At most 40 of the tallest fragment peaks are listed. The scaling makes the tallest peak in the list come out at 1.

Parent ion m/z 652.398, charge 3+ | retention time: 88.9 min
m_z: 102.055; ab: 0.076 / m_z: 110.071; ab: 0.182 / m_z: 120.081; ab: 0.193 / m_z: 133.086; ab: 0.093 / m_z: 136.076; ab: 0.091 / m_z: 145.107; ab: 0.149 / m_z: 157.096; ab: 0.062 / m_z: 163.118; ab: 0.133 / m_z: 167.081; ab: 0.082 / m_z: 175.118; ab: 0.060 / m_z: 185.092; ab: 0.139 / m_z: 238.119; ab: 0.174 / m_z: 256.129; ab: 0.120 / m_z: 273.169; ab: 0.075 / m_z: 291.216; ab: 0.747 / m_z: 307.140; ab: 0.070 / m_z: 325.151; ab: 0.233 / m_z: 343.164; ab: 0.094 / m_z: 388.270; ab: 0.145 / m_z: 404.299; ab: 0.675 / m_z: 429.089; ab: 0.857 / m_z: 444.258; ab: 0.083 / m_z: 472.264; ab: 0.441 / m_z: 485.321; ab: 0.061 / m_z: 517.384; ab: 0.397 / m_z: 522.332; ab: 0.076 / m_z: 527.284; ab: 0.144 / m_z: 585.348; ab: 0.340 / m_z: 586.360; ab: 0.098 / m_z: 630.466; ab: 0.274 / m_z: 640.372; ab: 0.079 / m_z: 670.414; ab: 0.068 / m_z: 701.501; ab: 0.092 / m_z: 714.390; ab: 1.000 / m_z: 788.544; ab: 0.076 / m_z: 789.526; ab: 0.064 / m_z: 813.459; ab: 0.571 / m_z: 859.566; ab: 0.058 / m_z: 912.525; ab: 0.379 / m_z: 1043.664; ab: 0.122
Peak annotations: 291.216 = y1; 404.299 = y2; 517.384 = y3; 630.466 = y4; 701.501 = y5; 788.544 = y6; 859.566 = y7; 1043.664 = y9; 522.332 = y9 2+; 273.169 = b1; 472.264 = b3; 585.348 = b4; 714.390 = b5; 813.459 = b6; 912.525 = b7; 157.096 = internal PS-CO; 167.081 = internal PS-H2O; 185.092 = internal PS; 238.119 = internal PSA-H2O; 256.129 = internal PSA; 343.164 = internal PSAS; 527.284 = internal PSASAL; 102.055 = E immonium; 145.107 = whole tag; 586.360 = b4 isotope
Rank 1: (+144.10)-QAQIEVVPSASALIIK(+144.10) - 0.99
Elemental formula: C83[13C]6H155N21[15N]2O25
Share of listed intensity explained: 73%
Backbone bonds with an ion: 13 of 15
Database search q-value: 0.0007
From protein: Large ribosomal subunit protein uL11 (RPL12, P30050)
Organism: Homo sapiens
Measured neutral mass: 1954.172 Da

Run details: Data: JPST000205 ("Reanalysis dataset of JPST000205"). The specimen is from Homo sapiens. iTRAQ 4-plex labelled peptides from HCT116 clones, SCX fractionation, reversed-phase LC-MS/MS on LTQ Orbitrap Velos with HCD (and CID) fragmentation. Sample conditions: strain: HCT116; material: cells; health: colorectal cancer; itraq mix: metastatic clone (116, 117) vs non-metastatic parent clone (114, 115). Digestion: trypsin. For these measurements the instrument was LTQ Orbitrap Velos.